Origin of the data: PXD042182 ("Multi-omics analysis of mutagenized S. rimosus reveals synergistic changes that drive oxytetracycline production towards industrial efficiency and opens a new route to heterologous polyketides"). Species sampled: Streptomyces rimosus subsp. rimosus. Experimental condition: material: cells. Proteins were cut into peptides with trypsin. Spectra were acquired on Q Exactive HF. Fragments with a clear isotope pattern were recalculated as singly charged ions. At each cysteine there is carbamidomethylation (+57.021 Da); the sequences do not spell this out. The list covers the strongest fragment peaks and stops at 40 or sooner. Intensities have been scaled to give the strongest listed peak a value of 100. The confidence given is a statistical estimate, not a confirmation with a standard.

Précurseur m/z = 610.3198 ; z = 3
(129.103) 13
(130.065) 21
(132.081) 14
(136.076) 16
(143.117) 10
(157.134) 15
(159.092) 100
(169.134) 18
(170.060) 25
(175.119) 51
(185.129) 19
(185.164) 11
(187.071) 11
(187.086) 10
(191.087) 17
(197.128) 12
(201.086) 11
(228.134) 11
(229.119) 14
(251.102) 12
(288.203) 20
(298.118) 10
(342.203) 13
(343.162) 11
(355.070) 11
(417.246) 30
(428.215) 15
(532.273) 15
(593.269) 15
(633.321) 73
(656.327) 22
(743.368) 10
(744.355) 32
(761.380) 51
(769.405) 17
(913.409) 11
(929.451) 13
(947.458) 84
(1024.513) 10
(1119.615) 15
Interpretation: LAENIDLIWQTDELR, near certain
Modifications: none; Mass error: +0.5 ppm; Explained intensity: 71%; Bonds covered: 11 of 14; Protein match: Phosphoenolpyruvate carboxylase (ppc, A0ABY3Z4W4); Position in protein: 186-200; Species: Streptomyces rimosus; Neutral mass: 1827.938 Da; Residues the ladder does not order: L1-A2, E3-N4, I5-D6
Peak identities: 157.134 (a2), 159.092 (imm. W), 175.119 (y1), 185.129 (b2), 201.086 (internal AE), 228.134 (internal NI), 229.119 (internal ID), 288.203 (y2), 342.203 (internal IDL), 343.162 (internal NID), 417.246 (y3), 428.215 (b4), 532.273 (y4), 633.321 (y5), 656.327 (b6), 743.368 (y6-H2O), 744.355 (y6-NH3), 761.380 (y6), 769.405 (b7), 929.451 (y7-H2O), 947.458 (y7)